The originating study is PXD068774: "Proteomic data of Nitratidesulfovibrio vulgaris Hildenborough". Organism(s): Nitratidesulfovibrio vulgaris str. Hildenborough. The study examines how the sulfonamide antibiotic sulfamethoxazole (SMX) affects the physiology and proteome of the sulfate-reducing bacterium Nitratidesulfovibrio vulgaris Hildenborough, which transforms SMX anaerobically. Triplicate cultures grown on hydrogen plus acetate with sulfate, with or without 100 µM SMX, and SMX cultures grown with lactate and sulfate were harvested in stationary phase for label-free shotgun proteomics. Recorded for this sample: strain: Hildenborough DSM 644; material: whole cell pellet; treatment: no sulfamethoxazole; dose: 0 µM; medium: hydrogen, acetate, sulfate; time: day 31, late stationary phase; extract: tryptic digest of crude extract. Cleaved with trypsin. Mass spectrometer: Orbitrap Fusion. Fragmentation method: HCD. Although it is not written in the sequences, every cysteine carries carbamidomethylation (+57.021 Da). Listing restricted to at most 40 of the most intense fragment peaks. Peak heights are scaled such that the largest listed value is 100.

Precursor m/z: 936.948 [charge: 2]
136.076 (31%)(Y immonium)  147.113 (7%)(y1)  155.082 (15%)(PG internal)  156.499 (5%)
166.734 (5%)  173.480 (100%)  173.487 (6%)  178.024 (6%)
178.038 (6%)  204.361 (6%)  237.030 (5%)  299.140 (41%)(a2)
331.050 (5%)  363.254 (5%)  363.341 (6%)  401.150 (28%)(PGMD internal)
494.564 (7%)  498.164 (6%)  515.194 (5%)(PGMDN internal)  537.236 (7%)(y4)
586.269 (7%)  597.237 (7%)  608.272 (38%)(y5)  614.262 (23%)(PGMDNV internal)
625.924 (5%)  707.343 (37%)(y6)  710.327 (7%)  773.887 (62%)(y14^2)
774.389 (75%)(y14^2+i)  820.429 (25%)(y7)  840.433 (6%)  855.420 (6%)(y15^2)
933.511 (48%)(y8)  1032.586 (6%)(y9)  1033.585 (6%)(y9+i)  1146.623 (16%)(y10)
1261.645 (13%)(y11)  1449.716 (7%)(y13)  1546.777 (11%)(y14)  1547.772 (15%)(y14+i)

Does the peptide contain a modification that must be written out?
Modifications to report: none.

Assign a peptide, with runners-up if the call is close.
{"YYPGMDNVLLVACTEK": "high"}

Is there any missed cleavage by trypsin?
None.